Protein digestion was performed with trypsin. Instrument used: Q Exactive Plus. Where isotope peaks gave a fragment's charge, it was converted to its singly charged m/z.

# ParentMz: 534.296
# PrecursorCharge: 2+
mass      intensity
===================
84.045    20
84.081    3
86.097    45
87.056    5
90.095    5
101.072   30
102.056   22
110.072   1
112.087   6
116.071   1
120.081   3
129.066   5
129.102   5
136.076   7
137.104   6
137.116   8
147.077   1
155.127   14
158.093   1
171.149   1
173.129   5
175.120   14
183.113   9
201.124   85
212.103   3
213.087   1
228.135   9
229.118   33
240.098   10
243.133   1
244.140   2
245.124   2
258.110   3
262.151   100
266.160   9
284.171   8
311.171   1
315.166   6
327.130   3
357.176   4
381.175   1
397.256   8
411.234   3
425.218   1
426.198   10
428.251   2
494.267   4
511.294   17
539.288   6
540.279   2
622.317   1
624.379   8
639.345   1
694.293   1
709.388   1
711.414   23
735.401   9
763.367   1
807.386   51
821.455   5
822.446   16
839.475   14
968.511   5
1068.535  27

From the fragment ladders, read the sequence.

For the precursor at m/z 534.296 in charge state 2+, the neutral mass is 1066.577 Da.

y ladder, read from the C-terminal end, beginning with water plus a proton (19.018):
y1 155.127: +136.109 = K(+8.01)
y2 284.171: +129.044 = E
y3 397.256: +113.085 = L/I
y4 511.294: +114.038 = N
y5 624.379: +113.085 = L/I
y6 711.414: +87.035 = S
y7 839.475: +128.061 = Q
y8 968.511: +129.036 = E
From the last y ion up to MH+: 99.07 = V

In the b series, reading runs from the N-terminus and begins at a proton (1.007):
b2 229.118: +228.111 = tentatively D + L/I, or E + V, or M + P, order unknown
b3 357.176: +128.058 = Q

With a calculated mass of 1066.575 Da, VEQSLNLEK[+8.0142] is the matched peptide. The ladders do not distinguish L from I.

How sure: secure
Ions assigned:
84.045	E-18 immonium
86.097	L/I immonium
87.056	N immonium
101.072	Q immonium
102.056	E immonium
137.116	y1-18
155.127	y1
201.124	a2
228.135	internal LN
229.118	b2
240.098	internal EQ-18
243.133	internal LE
258.110	internal EQ
266.160	y2-18
284.171	y2
315.166	internal SLN
357.176	b3
397.256	y3
411.234	y7-18^2
426.198	b4-18
428.251	internal SLNL
494.267	y4-17
511.294	y4
539.288	b5-18
624.379	y5
711.414	y6
821.455	y7-18
822.446	y7-17
839.475	y7
968.511	y8